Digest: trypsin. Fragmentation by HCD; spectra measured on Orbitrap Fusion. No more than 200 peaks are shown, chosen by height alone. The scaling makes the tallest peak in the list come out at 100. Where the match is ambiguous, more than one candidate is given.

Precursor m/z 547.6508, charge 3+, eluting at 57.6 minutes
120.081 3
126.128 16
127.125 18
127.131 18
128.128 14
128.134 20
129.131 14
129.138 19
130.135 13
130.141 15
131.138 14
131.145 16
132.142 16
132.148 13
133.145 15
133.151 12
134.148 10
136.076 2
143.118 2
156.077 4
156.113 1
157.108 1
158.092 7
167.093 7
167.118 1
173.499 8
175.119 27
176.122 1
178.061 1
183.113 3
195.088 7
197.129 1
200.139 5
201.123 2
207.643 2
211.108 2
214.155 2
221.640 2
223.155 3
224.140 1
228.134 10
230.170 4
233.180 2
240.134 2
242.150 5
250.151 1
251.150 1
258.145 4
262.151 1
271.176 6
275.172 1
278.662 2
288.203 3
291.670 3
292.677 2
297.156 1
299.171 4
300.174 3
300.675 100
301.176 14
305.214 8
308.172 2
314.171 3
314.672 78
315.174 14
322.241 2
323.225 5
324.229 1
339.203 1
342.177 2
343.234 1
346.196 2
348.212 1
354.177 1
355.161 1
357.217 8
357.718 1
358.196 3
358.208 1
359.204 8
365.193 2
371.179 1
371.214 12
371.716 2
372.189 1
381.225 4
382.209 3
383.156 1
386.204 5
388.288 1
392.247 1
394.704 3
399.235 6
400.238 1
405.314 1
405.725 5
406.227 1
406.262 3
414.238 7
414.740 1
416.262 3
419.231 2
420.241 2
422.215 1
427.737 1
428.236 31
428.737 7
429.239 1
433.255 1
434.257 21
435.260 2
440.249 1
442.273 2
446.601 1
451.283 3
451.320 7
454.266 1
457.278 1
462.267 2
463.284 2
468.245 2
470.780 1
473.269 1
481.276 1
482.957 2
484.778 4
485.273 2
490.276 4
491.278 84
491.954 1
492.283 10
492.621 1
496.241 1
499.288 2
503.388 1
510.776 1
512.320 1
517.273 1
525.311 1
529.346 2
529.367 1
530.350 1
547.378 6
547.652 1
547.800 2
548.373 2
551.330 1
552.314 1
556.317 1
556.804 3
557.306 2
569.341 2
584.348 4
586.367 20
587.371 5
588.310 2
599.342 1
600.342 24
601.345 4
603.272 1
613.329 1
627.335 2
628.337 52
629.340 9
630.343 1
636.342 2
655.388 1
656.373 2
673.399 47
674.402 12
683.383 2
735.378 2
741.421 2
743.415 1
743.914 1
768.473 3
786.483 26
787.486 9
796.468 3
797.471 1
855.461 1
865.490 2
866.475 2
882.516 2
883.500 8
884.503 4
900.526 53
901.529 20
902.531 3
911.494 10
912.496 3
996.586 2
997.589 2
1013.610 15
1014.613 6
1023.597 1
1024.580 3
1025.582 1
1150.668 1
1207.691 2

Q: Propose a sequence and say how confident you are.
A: {"[TMTpro]-EGHINLSGLQLR": 0.99}

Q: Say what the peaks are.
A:
- 126.128: tag reporter
- 127.125: tag reporter
- 127.131: tag reporter
- 128.128: tag reporter
- 128.134: tag reporter
- 129.131: tag reporter
- 129.138: tag reporter
- 130.135: tag reporter
- 130.141: tag reporter
- 131.138: tag reporter
- 131.145: tag reporter
- 132.142: tag reporter
- 132.148: tag reporter
- 133.145: tag reporter
- 133.151: tag reporter
- 134.148: tag reporter
- 157.108: y1-H2O
- 158.092: y1-NH3
- 167.093: int. GH-CO
- 175.119: y1
- 176.122: y1 isotope
- 183.113: int. LS-H2O
- 195.088: int. GH
- 200.139: int. IN-CO
- 201.123: int. LS
- 214.155: int. LQ-CO
- 223.155: int. HI-CO
- 228.134: int. IN
- 240.134: int. LSG-H2O
- 242.150: int. LQ
- 251.150: int. HI
- 258.145: int. LSG
- 271.176: y2-NH3
- 288.203: y2
- 299.171: int. GLQ
- 305.214: cleaved tag
- 308.172: int. GHI
- 314.672: b3^2+
- 315.174: b3^2+ isotope
- 365.193: int. HIN
- 371.214: b4^2+
- 371.716: b4^2+ isotope
- 372.189: int. NLSG
- 386.204: int. SGLQ
- 399.235: y3-NH3
- 400.238: y3-NH3 isotope
- 406.262: a1
- 416.262: y3
- 419.231: b5-H2O^2+
- 422.215: int. GHIN
- 428.236: b5^2+
- 428.737: b5^2+ isotope
- 429.239: b5^2+ 2nd isotope
- 434.257: b1
- 435.260: b1 isotope
- 463.284: a2
- 473.269: b2-H2O
- 484.778: b6^2+
- 491.278: b2
- 492.283: b2 isotope
- 512.320: y4-NH3
- 529.346: y4
- 530.350: y4 isotope
- 547.652: parent^3+
- 556.804: b8^2+
- 557.306: b8^2+ isotope
- 569.341: y5-NH3
- 586.367: y5
- 587.371: y5 isotope
- 600.342: a3
- 601.345: a3 isotope
- 628.337: b3
- 629.340: b3 isotope
- 630.343: b3 2nd isotope
- 655.388: y6-H2O
- 656.373: y6-NH3
- 673.399: y6
- 674.402: y6 isotope
- 741.421: b4
- 768.473: y7-H2O
- 786.483: y7
- 787.486: y7 isotope
- 855.461: b5
- 882.516: y8-H2O
- 883.500: y8-NH3
- 884.503: y8-NH3 isotope
- 900.526: y8
- 901.529: y8 isotope
- 902.531: y8 2nd isotope
- 996.586: y9-NH3
- 997.589: y9-NH3 isotope
- 1013.610: y9
- 1014.613: y9 isotope
- 1150.668: y10
- 1207.691: y11

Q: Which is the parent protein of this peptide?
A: Bridge-like lipid transfer protein family member 1 (Bltp1, F1LVK0), residues 882 to 893 (other genes whose proteins hold it: 1).